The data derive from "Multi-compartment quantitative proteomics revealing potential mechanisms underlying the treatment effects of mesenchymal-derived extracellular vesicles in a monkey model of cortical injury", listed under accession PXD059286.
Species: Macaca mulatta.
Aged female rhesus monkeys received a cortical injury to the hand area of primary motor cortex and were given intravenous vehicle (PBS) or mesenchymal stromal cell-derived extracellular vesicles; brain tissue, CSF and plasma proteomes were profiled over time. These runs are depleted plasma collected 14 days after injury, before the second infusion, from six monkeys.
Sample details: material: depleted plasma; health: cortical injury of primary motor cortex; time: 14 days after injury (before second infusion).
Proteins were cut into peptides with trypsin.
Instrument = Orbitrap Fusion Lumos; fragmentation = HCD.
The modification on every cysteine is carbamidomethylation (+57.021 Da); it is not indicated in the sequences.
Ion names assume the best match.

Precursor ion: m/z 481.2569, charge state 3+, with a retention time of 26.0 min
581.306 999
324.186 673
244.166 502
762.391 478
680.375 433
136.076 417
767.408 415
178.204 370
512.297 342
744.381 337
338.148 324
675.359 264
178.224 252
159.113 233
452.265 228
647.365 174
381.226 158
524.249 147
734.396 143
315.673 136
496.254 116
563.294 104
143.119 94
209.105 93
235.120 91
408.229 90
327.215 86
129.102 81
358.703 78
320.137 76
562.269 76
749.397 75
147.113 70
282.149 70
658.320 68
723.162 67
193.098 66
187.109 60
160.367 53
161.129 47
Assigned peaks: 147.113 is y1, 244.166 is y2, 381.226 is y3, 452.265 is y4, 581.306 is y5, 680.375 is y6, 767.408 is y7, 327.215 is b3, 512.297 is b5, 675.359 is b6, 762.391 is b7, 129.102 is y1-H2O, 563.294 is y5-H2O, 282.149 is y5-H2O++, 749.397 is y7-H2O, 744.381 is b7-H2O, 143.119 is a2, 647.365 is a6, 734.396 is a7, 159.113 is internal SV-CO, 187.109 is internal SV, 209.105 is internal AH, 235.120 is internal HP, 320.137 is internal EAH-H2O, 338.148 is internal EAH, 136.076 is immonium Y
Candidate sequences:
1) GLRQGYSVEAHPK (confidence 99%)
Explained intensity: 74%
Protein: Pentraxin family member (APCS, F7H1V9)
Order not fixed by the main ion series: G1-R3, Q4-G5